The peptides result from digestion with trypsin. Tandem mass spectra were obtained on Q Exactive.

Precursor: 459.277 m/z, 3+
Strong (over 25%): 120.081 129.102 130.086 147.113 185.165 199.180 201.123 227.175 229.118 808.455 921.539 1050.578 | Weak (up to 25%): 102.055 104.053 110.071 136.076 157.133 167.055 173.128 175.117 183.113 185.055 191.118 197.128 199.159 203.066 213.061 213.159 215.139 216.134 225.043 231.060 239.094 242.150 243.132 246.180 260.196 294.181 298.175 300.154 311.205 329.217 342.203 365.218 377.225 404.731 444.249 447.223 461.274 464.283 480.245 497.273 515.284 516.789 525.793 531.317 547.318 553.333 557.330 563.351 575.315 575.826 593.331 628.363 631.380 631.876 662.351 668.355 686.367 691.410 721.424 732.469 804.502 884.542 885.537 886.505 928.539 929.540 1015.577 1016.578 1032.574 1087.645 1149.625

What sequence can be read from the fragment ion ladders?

The precursor sits at m/z 459.277 with charge 3+, so the neutral mass is 1374.809 Da.

The y ions, taken from the C-terminus, build up from water plus a proton (19.018):
y1 147.113: +128.095 = K
y2 294.181: +147.068 = F
y3 365.218: +71.037 = A
y4 480.245: +115.027 = D
y5 593.331: +113.086 = L/I
y6 721.424: +128.093 = K
y7 808.455: +87.031 = S
y8 921.539: +113.084 = L/I
y9 1050.578: +129.039 = E
Remainder from the last y ion to MH+: 325.24 = an open gap

Together the steps give <gap 325.24>ELSKLDAFK, with each open stretch written as its mass. I and L are not distinguished.

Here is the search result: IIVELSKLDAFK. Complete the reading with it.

- IIV: calculated 325.237, observed 325.24
Whole peptide: calculated 1374.812 Da, measured 1374.809.

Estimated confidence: 0.99
Annotation: 147.11 -> y1, 294.18 -> y2, 365.22 -> y3, 183.11 -> y3²⁺, 480.25 -> y4, 593.33 -> y5, 721.42 -> y6, 808.46 -> y7, 404.73 -> y7²⁺, 921.54 -> y8, 461.27 -> y8²⁺, 1050.58 -> y9, 525.79 -> y9²⁺, 631.88 -> y11²⁺, 227.18 -> b2, 129.10 -> y1-H2O, 130.09 -> y1-NH3, 575.32 -> y5-H2O, 1032.57 -> y9-H2O, 516.79 -> y9-H2O²⁺, 199.18 -> a2, 173.13 -> internal LS-CO, 185.17 -> internal IV-CO, 201.12 -> internal LS, 213.16 -> internal IV, 215.14 -> internal EL-CO, 216.13 -> internal SK, 229.12 -> internal VE, 243.13 -> internal EL, 300.15 -> internal LDA, 311.21 -> internal LSK-H2O, 329.22 -> internal LSK, 342.20 -> internal IVE, 447.22 -> internal LDAF, 102.06 -> imm(E), 120.08 -> imm(F)